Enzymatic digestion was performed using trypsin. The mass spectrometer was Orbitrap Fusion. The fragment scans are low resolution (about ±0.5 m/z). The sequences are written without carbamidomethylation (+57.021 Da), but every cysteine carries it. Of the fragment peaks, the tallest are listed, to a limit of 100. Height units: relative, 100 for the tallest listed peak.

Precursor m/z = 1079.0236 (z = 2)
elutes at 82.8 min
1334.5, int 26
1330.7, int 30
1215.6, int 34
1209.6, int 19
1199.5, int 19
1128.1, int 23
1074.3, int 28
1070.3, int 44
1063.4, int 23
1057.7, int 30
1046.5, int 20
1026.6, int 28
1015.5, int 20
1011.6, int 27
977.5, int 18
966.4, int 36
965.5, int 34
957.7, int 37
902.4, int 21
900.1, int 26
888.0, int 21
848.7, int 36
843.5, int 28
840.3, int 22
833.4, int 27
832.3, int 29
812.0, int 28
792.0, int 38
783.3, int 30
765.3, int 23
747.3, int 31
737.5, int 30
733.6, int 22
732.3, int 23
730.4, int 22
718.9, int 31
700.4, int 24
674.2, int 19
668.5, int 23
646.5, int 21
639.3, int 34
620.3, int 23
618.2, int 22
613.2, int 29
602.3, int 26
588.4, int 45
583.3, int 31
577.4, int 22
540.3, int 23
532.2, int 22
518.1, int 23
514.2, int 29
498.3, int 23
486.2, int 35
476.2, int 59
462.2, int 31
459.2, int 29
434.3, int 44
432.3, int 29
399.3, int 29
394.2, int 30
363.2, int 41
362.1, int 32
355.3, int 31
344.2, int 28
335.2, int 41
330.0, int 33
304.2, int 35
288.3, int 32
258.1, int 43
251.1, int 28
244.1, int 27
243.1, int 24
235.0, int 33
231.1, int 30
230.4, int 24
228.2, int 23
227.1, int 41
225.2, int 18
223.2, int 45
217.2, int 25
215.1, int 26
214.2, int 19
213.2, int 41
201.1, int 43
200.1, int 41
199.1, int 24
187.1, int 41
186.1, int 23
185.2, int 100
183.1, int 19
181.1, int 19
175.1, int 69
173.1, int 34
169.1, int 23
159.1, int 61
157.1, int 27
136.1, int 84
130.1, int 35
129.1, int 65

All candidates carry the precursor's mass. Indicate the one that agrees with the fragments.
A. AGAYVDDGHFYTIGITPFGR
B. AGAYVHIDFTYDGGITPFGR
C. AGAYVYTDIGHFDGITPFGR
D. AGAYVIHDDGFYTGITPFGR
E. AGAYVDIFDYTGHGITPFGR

AGAYVIHDDGFYTGITPFGR, option D.

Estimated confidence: 0.99
Assignments: 129.1: b2 | 136.1: immonium Y | 157.1: y1-H2O | 175.1: y1 | 200.1: b3 | 215.1: y2-NH3 | 335.2: a4 | 363.2: b4 | 434.3: a5 | 459.2: y4-NH3 | 462.2: b5 | 476.2: y4 | 577.4: y5 | 730.4: y7-NH3 | 747.3: y7 | 792.0: y14++ | 848.7: y15++ or y8 | 1011.6: y9 | 1070.3: precursor-H2O++ | 1215.6: y11 | 1330.7: y12